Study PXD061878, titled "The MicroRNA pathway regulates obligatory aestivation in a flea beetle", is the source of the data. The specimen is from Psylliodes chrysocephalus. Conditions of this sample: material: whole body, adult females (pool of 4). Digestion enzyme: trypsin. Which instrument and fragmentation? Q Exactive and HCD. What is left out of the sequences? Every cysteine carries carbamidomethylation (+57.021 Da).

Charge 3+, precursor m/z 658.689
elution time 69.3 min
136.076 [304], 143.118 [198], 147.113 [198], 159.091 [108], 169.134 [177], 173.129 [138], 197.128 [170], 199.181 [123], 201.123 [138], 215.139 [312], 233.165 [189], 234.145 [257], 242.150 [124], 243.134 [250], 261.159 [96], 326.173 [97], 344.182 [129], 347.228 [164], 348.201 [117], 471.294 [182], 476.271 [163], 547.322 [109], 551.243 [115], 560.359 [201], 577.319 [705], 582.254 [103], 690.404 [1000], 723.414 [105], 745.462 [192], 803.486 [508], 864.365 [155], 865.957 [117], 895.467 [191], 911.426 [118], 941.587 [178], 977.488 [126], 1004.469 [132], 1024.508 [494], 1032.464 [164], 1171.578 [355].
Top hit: IPHLVYGDEFLLTELSK
Confidence: 0.99
Molecular formula: C93H144N20O27; Organism: Psylliodes chrysocephalus; Precursor neutral mass: 1973.045 Da; Residues whose order the peaks leave open: I1-H3, L4-V5, G7-D8
Peak identities:
136.076 [304] [Y immonium], 143.118 [198] [?], 147.113 [198] [y1], 159.091 [108] [?], 169.134 [177] [?], 173.129 [138] [int LS-CO], 197.128 [170] [int LT-H2O], 199.181 [123] [?], 201.123 [138] [int LS], 215.139 [312] [int LT], 233.165 [189] [int FL-CO], 234.145 [257] [y2], 242.150 [124] [?], 243.134 [250] [int EL], 261.159 [96] [int FL], 326.173 [97] [int LTE-H2O], 344.182 [129] [int LTE], 347.228 [164] [y3], 348.201 [117] [b3], 471.294 [182] [?], 476.271 [163] [y4], 547.322 [109] [?], 551.243 [115] [?], 560.359 [201] [b5], 577.319 [705] [y5], 582.254 [103] [?], 690.404 [1000] [y6], 723.414 [105] [b6], 745.462 [192] [?], 803.486 [508] [y7], 864.365 [155] [?], 865.957 [117] [?], 895.467 [191] [b8], 911.426 [118] [?], 941.587 [178] [?], 977.488 [126] [?], 1004.469 [132] [?], 1024.508 [494] [b9], 1032.464 [164] [?], 1171.578 [355] [b10].